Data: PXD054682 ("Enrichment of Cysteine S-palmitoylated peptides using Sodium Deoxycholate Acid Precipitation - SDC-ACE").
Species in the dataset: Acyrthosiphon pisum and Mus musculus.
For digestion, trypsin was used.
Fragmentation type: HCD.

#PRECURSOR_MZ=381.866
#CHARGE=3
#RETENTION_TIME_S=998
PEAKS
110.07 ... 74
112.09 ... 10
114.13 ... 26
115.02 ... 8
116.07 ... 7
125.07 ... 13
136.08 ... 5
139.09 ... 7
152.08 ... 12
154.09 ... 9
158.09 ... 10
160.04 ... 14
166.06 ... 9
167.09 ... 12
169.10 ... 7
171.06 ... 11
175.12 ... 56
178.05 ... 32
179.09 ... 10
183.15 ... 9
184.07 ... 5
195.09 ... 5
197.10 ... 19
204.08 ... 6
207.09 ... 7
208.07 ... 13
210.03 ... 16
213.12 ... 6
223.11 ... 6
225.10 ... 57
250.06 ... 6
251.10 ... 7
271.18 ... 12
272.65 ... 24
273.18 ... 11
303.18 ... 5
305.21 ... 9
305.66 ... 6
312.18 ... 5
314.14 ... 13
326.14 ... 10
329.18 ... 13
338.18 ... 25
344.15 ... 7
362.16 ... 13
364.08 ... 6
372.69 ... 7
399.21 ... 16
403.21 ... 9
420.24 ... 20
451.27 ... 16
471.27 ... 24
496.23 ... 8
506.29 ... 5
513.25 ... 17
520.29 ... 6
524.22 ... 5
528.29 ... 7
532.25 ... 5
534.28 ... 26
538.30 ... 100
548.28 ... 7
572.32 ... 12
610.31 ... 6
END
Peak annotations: 175.12 -> y1 | 312.18 -> y2 | 399.21 -> y3 | 513.25 -> y4 | 610.31 -> y5 | 305.66 -> y5^2 | 420.24 -> b1 | 534.28 -> b2 | 158.09 -> y1-NH3 | 496.23 -> y4-NH3 | 506.29 -> a2 | 110.07 -> immonium H | 112.09 -> immonium R-NH3 | 305.21 -> cleaved tag
Plausible peptides:
1. [TMTpro]-DNPNSHR, probability 99%
Modified residues: a TMTpro tag on the N-terminus
Molecular formula: C40[13C]7H75N15[15N]2O16
Calculated monoisotopic mass: 1142.5753 Da
Explained intensity: 28%
From protein: Laminin subunit beta-2 (Lamb2, Q61292)
Protein positions: 104-110
Observed mass: 1142.576 Da
Residues the ladder does not order: none